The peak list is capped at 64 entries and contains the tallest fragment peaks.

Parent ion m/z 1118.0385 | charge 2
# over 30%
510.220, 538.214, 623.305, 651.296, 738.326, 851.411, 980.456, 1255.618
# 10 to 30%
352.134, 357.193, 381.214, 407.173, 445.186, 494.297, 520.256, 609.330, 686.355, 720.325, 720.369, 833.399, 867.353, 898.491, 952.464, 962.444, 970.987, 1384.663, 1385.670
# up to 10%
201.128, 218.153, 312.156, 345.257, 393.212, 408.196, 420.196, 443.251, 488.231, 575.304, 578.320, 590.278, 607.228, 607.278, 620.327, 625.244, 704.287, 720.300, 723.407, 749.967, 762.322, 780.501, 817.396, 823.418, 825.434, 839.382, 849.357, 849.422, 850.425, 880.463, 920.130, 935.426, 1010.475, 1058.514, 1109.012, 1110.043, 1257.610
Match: MYGWLSLEPTGDYIDLYAK
Confidence in the match: secure
Mods: none | Mass error: +0.8 ppm | Bond coverage: 11 of 18 | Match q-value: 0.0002 | Precursor neutral mass: 2234.062 Da | Residues whose order the peaks leave open: M1-Y2, P9-I14, A18-K19
Identified fragments: 218.153 = y2 | 352.134 = b3 | 357.193 = internal-GWL | 381.214 = y3 | 407.173 = internal-YGW | 443.251 = internal-LSLE | 494.297 = y4 | 510.220 = a4 | 520.256 = y9-H2O^2 | 538.214 = b4 | 609.330 = y5 | 623.305 = a5 | 651.296 = b5 | 720.325 = b6-H2O | 738.326 = b6 | 823.418 = a7 | 833.399 = b7-H2O | 851.411 = b7 | 952.464 = a8 | 962.444 = b8-H2O | 970.987 = y17^2 | 980.456 = b8 | 1255.618 = y11 | 1384.663 = y12 | 1385.670 = y12 iso1

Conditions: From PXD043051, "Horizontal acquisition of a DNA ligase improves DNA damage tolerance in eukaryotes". The specimen is from Adineta vaga. The proteins underwent trypsin digestion. Instrument = timsTOF Pro.